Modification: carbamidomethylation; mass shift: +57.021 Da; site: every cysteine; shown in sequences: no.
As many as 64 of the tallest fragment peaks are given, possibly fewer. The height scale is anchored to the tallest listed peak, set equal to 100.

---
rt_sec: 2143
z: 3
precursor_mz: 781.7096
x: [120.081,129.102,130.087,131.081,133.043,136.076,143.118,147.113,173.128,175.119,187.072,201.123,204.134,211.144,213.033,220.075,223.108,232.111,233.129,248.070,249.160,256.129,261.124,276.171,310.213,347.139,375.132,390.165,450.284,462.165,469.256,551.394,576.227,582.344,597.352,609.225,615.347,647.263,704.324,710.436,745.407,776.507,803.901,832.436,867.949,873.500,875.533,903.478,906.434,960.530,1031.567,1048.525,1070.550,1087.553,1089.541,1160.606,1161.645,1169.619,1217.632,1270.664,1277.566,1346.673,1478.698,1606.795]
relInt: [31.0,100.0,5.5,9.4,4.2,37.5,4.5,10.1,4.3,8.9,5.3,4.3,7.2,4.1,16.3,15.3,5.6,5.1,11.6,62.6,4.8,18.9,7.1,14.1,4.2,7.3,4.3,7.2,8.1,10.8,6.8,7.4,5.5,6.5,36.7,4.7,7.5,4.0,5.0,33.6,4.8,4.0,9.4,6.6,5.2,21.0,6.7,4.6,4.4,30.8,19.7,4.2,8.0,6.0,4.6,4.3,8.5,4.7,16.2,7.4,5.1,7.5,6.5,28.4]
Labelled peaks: 129.102 = y(1)-H2O, 248.070 = b(2), 136.076 = imm(Y), 597.352 = y(4), 710.436 = y(5), 120.081 = imm(F), 960.530 = y(7), 1606.795 = y(13), 873.500 = y(6), 1031.567 = y(8), 1217.632 = y(10), 220.075 = a(2), 276.171 = FK internal, 233.129 = PY-CO internal, 462.165 = b(4), 147.113 = y(1), 803.901 = y(13)++, 450.284 = y(3), 1346.673 = y(11), 347.139 = b(3), 390.165 = PYE internal, 261.124 = PY internal, 130.087 = y(1)-NH3, 576.227 = PYEGE internal, 187.072 = EG internal, 867.949 = y(14)++, 375.132 = CVD internal, 1160.606 = y(9), 133.043 = imm(C(cam)), 1048.525 = y(17)++, 647.263 = PYEGEA internal
Rank 1: SCVDFKPYEGEASYIFFRK 99%
Modifications: only the fixed ones | Chemical formula: C109H155N25O31S | Monoisotopic mass: 2342.1042 Da | Precursor error: +1.2 ppm | Explained intensity: 72% | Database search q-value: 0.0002 | Source protein: Meprin A subunit (MEP1A, A0A8V0XT72) | Precursor neutral mass: 2342.107 Da | Residues the ladder does not order: S1-C2, P7-Y8, F17-R18

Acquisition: Taxonomy: Gallus gallus. Proteins were cut into peptides with trypsin. The spectra come from Q Exactive HF, and fragmentation was by HCD.